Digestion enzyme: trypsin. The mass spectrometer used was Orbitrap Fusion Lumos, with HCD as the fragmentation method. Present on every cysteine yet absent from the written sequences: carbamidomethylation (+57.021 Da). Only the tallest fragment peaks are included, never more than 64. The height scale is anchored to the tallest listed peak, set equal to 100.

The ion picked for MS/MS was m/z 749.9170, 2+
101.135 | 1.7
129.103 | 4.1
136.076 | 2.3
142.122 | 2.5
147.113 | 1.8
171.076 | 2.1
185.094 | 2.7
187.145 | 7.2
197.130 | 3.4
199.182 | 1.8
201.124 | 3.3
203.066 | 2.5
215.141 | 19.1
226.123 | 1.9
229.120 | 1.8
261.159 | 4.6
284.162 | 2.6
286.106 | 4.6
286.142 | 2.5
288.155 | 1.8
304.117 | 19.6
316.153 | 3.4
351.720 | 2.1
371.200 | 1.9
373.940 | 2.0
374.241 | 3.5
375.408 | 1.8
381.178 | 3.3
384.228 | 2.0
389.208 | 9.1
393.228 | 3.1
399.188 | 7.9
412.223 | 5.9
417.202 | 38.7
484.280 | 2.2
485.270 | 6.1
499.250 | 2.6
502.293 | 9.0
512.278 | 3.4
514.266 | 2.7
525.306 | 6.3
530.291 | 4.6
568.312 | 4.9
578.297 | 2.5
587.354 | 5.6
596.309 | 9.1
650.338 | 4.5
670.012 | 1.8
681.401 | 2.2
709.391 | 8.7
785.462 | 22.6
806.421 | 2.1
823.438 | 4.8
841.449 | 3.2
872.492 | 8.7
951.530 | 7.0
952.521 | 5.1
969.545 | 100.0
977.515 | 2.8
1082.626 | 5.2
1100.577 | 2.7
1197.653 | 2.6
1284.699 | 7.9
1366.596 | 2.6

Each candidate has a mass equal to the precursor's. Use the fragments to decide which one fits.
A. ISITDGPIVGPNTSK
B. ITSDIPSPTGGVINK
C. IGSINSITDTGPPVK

B fits best. b and y ions that find a matching peak: 5 for A, 15 for B and 2 for C.

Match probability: 99%
Fragment assignments: 969.545: y10, 417.202: b4, 785.462: y8, 304.117: int(TSD), 215.141: b2, 389.208: a4, 502.293: a5, 872.492: y9, 1284.699: y13, 399.188: b4-H2O, 187.145: a2, 951.530: y10-H2O, 525.306: int(PTGGVI), 485.270: y10^2+, 412.223: int(PTGGV), 587.354: y6, 1082.626: y11, 952.521: y10-NH3, 530.291: b5, 261.159: y2, 286.106: int(TSD-H2O), 129.103: y1-H2O, 374.241: y3, 512.278: b5-H2O, 316.153: int(SDI), 197.130: b2-H2O, 201.124: int(DI-CO), 393.228: y8^2+, 185.094: int(PS), 284.162: b3-H2O, 1197.653: y12, 286.142: int(SPT), 203.066: int(SD), 384.228: y8-H2O^2+, 229.120: int(DI), 147.113: y1